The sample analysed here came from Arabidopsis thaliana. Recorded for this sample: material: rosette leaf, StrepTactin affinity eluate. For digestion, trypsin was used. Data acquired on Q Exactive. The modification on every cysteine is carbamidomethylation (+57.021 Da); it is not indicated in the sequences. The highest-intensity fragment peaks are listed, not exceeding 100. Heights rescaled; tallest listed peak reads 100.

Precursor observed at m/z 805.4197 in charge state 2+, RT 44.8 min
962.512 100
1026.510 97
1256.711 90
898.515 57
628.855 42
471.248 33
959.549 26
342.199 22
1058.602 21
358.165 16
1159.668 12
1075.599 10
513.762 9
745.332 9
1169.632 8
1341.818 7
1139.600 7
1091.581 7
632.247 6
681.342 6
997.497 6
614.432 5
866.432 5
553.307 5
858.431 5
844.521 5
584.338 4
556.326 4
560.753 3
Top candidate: LDLELPALLYM[Oxidation]M[Oxidation]R (confidence 0.99)
PTMs: oxidation on M11 and oxidation on M12 | Formula: C72H120N16O21S2 | Precursor mass error: -0.4 ppm | Bonds covered: 6 of 12 | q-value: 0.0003 | From protein: ABC transporter F family member 1 (ABCF1, Q9FJH6) | Residues: 456-468 | Protein's organism: Arabidopsis thaliana | Order taken from the database: L1-L3, P6-A7, Y10-R13
Peak labels:
y4 632.247
y5 745.332
y6 858.431
y8 1026.510
y8 2+ 513.762
y9 1139.600
b3 342.199
b4 471.248
b5 584.338
y5-CH4SO 681.342
y8-CH4SO 962.512
y9-CH4SO 1075.599
int. DLE 358.165